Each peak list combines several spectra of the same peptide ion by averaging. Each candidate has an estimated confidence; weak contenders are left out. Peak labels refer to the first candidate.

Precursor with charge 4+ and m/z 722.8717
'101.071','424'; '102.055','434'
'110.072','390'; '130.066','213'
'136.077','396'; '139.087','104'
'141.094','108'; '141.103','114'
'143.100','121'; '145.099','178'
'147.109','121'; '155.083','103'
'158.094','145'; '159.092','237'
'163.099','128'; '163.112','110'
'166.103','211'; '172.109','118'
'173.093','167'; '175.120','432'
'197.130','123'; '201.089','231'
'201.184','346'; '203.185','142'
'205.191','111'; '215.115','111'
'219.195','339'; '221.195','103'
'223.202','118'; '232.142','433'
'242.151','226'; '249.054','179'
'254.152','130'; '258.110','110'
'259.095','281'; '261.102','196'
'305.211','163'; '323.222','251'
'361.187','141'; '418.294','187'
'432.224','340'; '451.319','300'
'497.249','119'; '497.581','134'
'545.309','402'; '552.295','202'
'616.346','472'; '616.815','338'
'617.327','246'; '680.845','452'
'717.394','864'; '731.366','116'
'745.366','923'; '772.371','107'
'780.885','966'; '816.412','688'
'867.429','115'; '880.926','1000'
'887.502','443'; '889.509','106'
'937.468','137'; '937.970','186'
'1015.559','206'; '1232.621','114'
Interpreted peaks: Q immonium = 101.071; E immonium = 102.055; int(TA-CO) = 145.099; int(TA-H2O) = 155.083; y1-NH3 = 158.094; int(TA) = 173.093; y1 = 175.120; int(EA) = 201.089; y2-NH3 = 215.115; y2 = 232.142; int(LQ) = 242.151; int(QE) = 258.110; whole tag = 305.211; y3 = 361.187; y4 = 432.224; y5 = 545.309; b6 2+ = 552.295; y6 = 616.346; b7 2+ = 616.815; b7 2+ isotope = 617.327; b8 2+ = 680.845; y7 = 717.394; b9 2+ = 745.366; b10-NH3 2+ = 772.371; b10 2+ = 780.885; b11 2+ = 816.412; b12 2+ = 880.926; y9 = 887.502; b13 2+ = 937.468; b13 2+ isotope = 937.970; y10 = 1015.559; b7 = 1232.621
Sequences that fit:
#1 [iTRAQ8plex]-ERQEQQEQEAAELQAVTAIAEGR, 0.99
Elemental formula: C112[13C]7H198N37[15N]O45 | Theoretical neutral mass: 2887.4578 Da | Protein: DNA-directed RNA polymerase subunit omega (rpoZ, P0A800) | Taxon: Escherichia coli

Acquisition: The specimen is from Escherichia coli. Method used for fragmentation: HCD.